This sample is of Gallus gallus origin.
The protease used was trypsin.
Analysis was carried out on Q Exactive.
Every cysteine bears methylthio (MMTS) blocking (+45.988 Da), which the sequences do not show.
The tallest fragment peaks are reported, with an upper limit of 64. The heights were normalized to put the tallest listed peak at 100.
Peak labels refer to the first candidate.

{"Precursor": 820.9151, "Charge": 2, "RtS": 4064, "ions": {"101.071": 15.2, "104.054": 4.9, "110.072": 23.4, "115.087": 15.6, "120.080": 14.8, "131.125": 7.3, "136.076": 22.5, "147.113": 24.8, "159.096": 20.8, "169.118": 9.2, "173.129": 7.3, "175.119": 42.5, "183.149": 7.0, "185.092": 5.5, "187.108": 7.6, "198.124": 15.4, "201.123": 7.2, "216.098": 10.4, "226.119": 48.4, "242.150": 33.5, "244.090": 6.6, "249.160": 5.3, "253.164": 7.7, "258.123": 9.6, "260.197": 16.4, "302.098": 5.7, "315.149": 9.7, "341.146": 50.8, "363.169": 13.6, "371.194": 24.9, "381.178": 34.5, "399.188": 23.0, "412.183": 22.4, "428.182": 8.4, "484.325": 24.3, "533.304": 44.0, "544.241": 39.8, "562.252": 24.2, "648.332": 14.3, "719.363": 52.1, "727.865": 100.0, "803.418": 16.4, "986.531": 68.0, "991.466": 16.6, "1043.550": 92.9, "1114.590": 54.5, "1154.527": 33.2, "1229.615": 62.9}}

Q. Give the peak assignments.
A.
m/z 175.119: y1
m/z 533.304: y5
m/z 648.332: y6
m/z 719.363: y7
m/z 986.531: y10
m/z 1043.550: y11
m/z 1114.590: y12
m/z 1229.615: y13
m/z 727.865: y15(2+)
m/z 187.108: b2
m/z 173.129: internal LS-CO
m/z 185.092: internal SP
m/z 198.124: internal PQ-CO
m/z 201.123: internal LS
m/z 226.119: internal PQ
m/z 242.150: internal GLA
m/z 341.146: internal PQD
m/z 412.183: internal PQDA
m/z 101.071: immonium Q

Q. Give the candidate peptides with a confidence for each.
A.
1. VSPQDAGPGLAN(deam)GTLSR | 0.99

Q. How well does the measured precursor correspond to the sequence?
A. We calculate m/z 820.9156, so the error is -0.6 ppm.

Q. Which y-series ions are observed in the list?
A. y1, y5, y6, y7, y10, y11, y12, y13 and y15.

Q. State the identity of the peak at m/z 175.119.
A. The signal at m/z 175.119 is annotated y1: the last residue (R), charge 1+.